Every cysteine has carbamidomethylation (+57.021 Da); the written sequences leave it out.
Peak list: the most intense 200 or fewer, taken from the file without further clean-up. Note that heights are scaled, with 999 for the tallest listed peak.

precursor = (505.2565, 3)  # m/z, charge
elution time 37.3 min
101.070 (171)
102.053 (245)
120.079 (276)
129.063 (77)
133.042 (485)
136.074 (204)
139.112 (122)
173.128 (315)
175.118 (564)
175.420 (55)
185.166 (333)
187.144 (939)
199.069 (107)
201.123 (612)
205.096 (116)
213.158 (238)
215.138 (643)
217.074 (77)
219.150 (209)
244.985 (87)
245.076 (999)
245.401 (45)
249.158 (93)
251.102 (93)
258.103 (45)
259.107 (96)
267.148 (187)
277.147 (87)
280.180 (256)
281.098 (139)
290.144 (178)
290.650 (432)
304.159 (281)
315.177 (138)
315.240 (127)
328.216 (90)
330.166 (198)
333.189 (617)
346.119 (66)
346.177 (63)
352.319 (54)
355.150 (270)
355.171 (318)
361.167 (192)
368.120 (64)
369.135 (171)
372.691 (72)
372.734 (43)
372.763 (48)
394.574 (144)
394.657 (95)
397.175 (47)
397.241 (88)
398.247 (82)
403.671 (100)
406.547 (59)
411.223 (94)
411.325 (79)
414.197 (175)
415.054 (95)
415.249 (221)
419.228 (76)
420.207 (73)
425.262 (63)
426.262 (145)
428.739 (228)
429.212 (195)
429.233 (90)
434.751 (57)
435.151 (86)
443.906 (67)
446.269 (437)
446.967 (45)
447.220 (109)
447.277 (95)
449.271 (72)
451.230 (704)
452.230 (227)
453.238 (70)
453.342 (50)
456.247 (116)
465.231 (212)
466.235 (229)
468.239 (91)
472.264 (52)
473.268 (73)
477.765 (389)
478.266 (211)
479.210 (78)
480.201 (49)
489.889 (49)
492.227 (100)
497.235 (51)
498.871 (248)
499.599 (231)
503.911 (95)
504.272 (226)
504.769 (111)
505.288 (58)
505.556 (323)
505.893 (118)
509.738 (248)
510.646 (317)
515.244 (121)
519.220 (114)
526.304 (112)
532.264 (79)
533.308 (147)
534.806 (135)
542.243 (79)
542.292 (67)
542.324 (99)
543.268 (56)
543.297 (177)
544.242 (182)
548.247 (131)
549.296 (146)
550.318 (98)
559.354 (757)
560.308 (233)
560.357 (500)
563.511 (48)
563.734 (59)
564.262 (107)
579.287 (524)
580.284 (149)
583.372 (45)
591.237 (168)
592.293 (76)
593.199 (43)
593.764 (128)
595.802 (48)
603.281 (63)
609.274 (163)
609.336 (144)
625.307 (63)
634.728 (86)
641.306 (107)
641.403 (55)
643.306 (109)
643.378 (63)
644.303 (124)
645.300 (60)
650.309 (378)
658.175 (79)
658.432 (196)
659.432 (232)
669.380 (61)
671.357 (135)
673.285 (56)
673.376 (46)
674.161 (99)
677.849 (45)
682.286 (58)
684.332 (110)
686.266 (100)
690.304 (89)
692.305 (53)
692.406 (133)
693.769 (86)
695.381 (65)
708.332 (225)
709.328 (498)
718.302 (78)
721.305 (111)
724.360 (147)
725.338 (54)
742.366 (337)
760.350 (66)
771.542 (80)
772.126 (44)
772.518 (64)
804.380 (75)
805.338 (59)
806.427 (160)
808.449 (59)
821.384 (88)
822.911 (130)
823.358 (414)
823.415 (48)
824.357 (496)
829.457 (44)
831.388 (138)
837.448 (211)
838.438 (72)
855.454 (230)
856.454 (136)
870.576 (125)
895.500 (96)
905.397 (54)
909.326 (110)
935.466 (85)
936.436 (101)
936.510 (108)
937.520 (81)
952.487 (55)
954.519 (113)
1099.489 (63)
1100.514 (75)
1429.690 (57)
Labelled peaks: 175.118 y1 +R, 304.159 y2 +E, 451.230 y3 +F, 579.287 y4 +Q, 290.144 y4^2, 708.332 y5 +E, 823.358 y6 +D, 936.436 y7 +I, 1099.489 y8 +Y, 593.764 y9^2 +S, 650.309 y10^2 +I, 215.138 b2 +TI, 328.216 b3 +I, 415.249 b4 +S, 806.427 b7 +YID, 935.466 b8 +E, 690.304 y5-H2O, 805.338 y6-H2O, 403.671 y6-NH3^2, 641.306 y10-H2O^2, 397.241 b4-H2O, 560.308 b5-H2O, 673.376 b6-H2O, 187.144 a2, 479.210 int SYID, 101.070 immonium Q, 120.079 immonium F, 136.074 immonium Y, 452.230 y3 M+1, 453.238 y3 M+2
Best candidate: TIISYIDEQFER, very strong
Calculated monoisotopic mass: 1512.7460 Da
Precursor error: +1.1 ppm
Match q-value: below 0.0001
Precursor neutral mass: 1512.748 Da
Order not shown by the fragments: T1-I2

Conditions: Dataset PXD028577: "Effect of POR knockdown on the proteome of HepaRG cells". The specimen is from Homo sapiens. The protease used was trypsin. Instrument = 6550 iFunnel Q-TOF LC/MS.